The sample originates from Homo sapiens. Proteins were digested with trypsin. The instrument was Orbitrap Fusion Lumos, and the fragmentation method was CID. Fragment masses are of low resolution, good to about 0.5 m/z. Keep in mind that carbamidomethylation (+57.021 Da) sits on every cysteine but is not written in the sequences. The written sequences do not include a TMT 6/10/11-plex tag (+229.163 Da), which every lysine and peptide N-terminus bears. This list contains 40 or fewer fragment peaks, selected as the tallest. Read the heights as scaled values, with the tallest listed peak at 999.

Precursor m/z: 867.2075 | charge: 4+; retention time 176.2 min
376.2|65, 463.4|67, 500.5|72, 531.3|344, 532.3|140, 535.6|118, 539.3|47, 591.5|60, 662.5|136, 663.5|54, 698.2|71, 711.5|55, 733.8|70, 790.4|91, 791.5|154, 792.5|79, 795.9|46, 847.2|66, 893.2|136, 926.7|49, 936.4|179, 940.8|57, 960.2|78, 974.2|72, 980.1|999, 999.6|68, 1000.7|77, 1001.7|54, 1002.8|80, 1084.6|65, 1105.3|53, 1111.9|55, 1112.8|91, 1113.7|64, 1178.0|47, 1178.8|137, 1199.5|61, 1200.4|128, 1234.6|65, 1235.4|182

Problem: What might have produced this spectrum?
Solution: DADLRPGDIIVAINGESAEGMLHAEAQSK
Certainty: 99%

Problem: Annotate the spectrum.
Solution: b3 = 531.3 | y5 = 791.5 | b3 M+1 = 532.3 | y4 = 662.5 | b8 2+ = 535.6 | b13 2+ = 790.4 | y8 = 1112.8 | y5 M+1 = 792.5 | y7 2+ = 500.5 | b11 2+ = 698.2 | y7 = 999.6 | y2 = 463.4 | b14 2+ = 847.2 | y1 = 376.2 | y8 M+1 = 1113.7 | y21 2+ = 1199.5 | y3 = 591.5 | y4 M+1 = 663.5

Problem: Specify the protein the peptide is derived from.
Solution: PDZ and LIM domain protein 2 (PDLIM2, Q96JY6), residues 40 to 68.